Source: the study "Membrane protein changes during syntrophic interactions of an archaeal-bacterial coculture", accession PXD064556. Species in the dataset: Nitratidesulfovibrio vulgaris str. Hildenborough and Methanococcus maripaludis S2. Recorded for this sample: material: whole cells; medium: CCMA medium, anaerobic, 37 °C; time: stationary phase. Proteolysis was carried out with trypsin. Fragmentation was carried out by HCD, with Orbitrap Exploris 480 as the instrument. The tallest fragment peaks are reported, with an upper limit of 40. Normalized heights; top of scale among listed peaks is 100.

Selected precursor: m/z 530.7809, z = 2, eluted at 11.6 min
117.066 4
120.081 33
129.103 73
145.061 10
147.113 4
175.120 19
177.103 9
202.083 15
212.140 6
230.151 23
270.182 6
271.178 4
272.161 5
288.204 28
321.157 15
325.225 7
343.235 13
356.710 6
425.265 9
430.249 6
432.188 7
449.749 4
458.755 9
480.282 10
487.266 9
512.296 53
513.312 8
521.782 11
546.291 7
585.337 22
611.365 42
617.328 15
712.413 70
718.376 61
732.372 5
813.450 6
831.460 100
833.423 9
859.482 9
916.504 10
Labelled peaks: 117.066 a2, 120.081 Imm-F, 145.061 b2, 175.120 y1, 202.083 b3, 271.178 y2-NH3, 288.204 y2, 356.710 y6++, 425.265 y3, 430.249 y7++, 432.188 b5-H2O, 449.749 y8-H2O++, 458.755 y8++, 487.266 y9++, 512.296 y4, 521.782 p-H2O++, 611.365 y5, 712.413 y6, 859.482 y7, 916.504 y8
First choice: SGGFTVSHLR, secure
Mods: none
Elemental formula: C46H73N15O14
Share of listed intensity explained: 47%
Bond coverage: 9 of 9
Protein: Pyruvate:ferredoxin oxidoreductase (poR, Q726T1)
Residues: 459-468
Apparently also in the isolation window: TKLTAEEIR (2+, m/z 530.81): 230.151 b2, 343.235 b3, 546.291 y4, 617.328 y5, 718.376 y6, 831.460 y7